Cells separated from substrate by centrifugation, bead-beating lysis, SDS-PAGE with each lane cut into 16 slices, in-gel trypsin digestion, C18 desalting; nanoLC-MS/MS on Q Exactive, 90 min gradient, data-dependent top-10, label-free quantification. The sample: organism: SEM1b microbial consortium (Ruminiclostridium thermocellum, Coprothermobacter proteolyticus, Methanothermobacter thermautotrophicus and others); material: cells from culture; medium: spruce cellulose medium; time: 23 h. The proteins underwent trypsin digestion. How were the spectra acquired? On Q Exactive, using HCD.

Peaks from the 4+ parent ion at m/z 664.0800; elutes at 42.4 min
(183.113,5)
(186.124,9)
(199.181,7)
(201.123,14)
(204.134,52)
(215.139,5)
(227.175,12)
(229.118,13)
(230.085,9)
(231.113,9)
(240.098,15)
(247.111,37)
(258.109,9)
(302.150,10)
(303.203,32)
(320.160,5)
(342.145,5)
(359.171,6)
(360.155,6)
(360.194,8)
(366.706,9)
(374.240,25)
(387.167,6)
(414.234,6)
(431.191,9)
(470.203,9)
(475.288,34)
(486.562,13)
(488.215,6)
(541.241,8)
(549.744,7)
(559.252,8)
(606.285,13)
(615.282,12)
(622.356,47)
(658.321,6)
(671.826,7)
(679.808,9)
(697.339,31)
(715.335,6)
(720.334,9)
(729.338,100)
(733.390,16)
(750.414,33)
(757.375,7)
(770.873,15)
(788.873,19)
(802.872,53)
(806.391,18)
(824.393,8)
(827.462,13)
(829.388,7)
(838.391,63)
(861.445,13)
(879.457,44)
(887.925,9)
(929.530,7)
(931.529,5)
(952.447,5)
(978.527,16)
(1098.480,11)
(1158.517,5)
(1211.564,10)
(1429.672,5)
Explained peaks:
- b2-CH4SO, 183.113
- y2-H2O, 186.124
- int(IS), 201.123
- y2, 204.134
- int(DL), 229.118
- int(EQ-H2O), 240.098
- b2, 247.111
- int(EQ), 258.109
- int(FTA-H2O), 302.150
- y3, 303.203
- int(FTA), 320.160
- b3, 360.194
- y7-H2O++, 366.706
- y4, 374.240
- y5, 475.288
- b13+++, 486.562
- b11++, 615.282
- y6, 622.356
- b12++, 671.826
- b13-H2O++, 720.334
- b13++, 729.338
- y7-NH3, 733.390
- y7, 750.414
- b14++, 802.872
- b15-H2O++, 829.388
- b15++, 838.391
- y8-H2O, 861.445
- y8, 879.457
- b16++, 887.925
- b17++, 952.447
- y9, 978.527
Best hit: VM(+15.99)ISATHSRDDLDFAVEQFTAVGK (0.99)
Modified residues: oxidation on M2
Chemical formula: C115H181N31O39S
Calculated monoisotopic mass: 2652.2854 Da
Precursor mass error: +2.1 ppm
Intensity explained: 70%
Bond coverage: 14 of 23
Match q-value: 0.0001
Protein match: 8-amino-7-oxononanoate synthase (COPRO5265_1289, B5Y9Z4)
Taxon: Coprothermobacter proteolyticus
Precursor neutral mass: 2652.291 Da
Residues the ladder does not order: V1-M2, S4-D11, G23-K24